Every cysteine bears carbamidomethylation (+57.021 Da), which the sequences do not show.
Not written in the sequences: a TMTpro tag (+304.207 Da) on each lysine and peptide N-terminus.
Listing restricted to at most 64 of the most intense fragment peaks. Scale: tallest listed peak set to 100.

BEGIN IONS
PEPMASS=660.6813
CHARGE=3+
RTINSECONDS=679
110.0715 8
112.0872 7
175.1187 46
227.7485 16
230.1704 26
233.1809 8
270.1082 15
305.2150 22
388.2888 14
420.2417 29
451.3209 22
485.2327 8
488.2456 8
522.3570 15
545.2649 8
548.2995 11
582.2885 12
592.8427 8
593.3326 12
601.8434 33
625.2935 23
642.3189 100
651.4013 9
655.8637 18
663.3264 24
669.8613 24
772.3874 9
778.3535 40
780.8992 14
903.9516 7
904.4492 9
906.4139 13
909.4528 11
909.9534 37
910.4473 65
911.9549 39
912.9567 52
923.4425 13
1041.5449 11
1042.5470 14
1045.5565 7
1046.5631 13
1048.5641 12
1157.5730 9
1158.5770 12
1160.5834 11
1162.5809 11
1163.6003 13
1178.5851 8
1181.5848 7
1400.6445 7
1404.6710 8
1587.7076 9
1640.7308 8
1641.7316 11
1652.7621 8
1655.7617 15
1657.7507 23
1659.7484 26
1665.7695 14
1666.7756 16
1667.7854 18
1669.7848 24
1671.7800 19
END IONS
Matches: {"DQDDQKPGPSER": "very high"}
Mods: only the fixed ones | Molecular formula: C70[13C]14H136N20[15N]4O30 | Matched intensity: 37% | Cleavages seen: 9 of 11 | Measured neutral mass: 1979.022 Da | Order not fixed by the main ion series: P9-E11
Annotated peaks:
imm. R-NH3	112.09
y1	175.12
whole tag	305.22
b1	420.24
y4	488.25
y5	545.26
b2	548.30
y8-H2O 2+	592.84
y8-NH3 2+	593.33
y8 2+	601.84
y6-NH3	625.29
y6	642.32
b3	663.33
b6 2+	669.86
y11-NH3 2+	772.39
b4	778.35
y11 2+	780.90
b5	906.41

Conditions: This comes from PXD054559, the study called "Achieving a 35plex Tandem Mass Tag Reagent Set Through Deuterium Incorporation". In terms of species, the sample is from Homo sapiens. Sample details: material: cells. Digested with trypsin. Fragmentation used: HCD.